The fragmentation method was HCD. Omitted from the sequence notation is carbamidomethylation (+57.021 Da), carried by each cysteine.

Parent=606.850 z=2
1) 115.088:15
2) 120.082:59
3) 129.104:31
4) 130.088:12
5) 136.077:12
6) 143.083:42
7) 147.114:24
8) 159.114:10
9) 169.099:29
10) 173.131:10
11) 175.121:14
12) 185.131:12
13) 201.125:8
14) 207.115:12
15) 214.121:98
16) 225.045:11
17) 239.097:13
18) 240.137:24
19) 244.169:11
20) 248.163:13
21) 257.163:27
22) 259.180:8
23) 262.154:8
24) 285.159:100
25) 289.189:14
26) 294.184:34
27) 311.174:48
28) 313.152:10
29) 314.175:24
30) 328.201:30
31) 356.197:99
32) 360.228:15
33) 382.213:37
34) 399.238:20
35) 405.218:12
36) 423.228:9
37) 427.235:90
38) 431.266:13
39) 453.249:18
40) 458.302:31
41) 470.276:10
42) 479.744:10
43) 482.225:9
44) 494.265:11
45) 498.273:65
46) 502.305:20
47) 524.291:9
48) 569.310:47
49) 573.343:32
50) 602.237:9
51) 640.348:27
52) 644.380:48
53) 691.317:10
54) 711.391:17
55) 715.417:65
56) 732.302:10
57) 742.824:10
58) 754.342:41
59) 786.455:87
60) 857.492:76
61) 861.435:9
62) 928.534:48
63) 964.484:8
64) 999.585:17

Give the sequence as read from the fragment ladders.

The precursor at m/z 606.850 with charge 2+ has a neutral mass of 1211.685 Da.

Take water plus a proton (19.018) as the start and read the y series from the C-terminus:
y1 147.114: +128.096 = K
y? 502.305: +355.191 = a gap that this step does not resolve
y? 573.343: +71.038 = A
y? 644.380: +71.037 = A
y? 715.417: +71.037 = A
y? 786.455: +71.038 = A
y? 857.492: +71.037 = A
y? 928.534: +71.042 = A
y? 999.585: +71.051 = A
From the end of the y ladder to the whole peptide (MH+): 213.11 = a gap that may be G + R, or N + V (this step gives no order)

In the b series, reading runs from the N-terminus and begins at a proton (1.007):
b2 143.083: +142.076 = maybe A + A
b3 214.121: +71.038 = A
b4 285.159: +71.038 = A
b5 356.197: +71.038 = A
b6 427.235: +71.038 = A
b7 498.273: +71.038 = A
b8 569.310: +71.037 = A
b9 640.348: +71.038 = A
b10 711.391: +71.043 = A

What the steps support is [gap 142.076]AAAAAAAA[gap 355.191]K; they leave the rest open.

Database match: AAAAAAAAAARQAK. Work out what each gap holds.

AA weighs 142.074, for the gap of 142.076.
RQA weighs 355.197, for the gap of 355.191.
The whole peptide comes to 1211.673 Da, against 1211.685 measured.

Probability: 99%
What each peak is: 115.088 (a2+), 129.104 (y1-H2O+), 130.088 (y1-NH3+), 143.083 (b2+), 147.114 (y1+), 201.125 (y2-NH3+), 214.121 (b3+), 257.163 (a4+), 285.159 (b4+), 328.201 (y3-H2O+), 356.197 (b5+), 399.238 (a6+), 427.235 (b6+), 470.276 (a7+), 498.273 (b7+), 502.305 (y4+), 569.310 (b8+), 573.343 (y5+), 640.348 (b9+), 644.380 (y6+), 711.391 (b10+), 715.417 (y7+), 786.455 (y8+), 857.492 (y9+), 928.534 (y10+), 999.585 (y11+)